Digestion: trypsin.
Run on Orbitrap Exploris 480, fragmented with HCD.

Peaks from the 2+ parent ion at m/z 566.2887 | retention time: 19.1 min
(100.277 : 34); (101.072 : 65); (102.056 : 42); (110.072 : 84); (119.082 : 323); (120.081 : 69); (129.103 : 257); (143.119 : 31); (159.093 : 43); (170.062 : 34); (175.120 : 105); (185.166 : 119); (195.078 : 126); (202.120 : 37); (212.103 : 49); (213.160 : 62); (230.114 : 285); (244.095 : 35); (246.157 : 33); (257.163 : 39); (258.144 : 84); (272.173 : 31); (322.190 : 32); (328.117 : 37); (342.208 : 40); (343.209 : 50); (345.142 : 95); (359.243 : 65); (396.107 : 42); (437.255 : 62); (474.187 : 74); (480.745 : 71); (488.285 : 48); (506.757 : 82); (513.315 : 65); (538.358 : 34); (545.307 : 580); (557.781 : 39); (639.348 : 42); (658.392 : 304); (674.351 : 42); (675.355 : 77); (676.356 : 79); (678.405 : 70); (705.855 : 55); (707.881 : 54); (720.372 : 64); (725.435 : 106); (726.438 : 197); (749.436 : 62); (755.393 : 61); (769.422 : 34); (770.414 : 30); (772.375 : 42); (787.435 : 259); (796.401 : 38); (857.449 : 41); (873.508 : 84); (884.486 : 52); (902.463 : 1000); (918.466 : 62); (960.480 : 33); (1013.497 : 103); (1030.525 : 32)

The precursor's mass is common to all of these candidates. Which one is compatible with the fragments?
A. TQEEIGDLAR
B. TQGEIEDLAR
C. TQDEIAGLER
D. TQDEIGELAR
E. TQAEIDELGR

D. Matched ions (b and y): 6 for A, 6 for B, 9 for C, 12 for D and 4 for E.

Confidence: very strong
Peak annotations: y_1 175.120; y_2 246.157; y_3 359.243; y_4 488.285; y_5 545.307; y_6 658.392; y_7 787.435; y_8 902.463; y_9 1030.525; b_2 230.114; b_3 345.142; b_4 474.187; y_7-H2O 769.422; y_7-NH3 770.414; y_9-NH3 1013.497; y_9-H2O++ 506.757; b_2-H2O 212.103; b_3-NH3 328.117; a_2 202.120; parent-NH3++ 557.781; internal QD 244.095; Q immonium 101.072; E immonium 102.056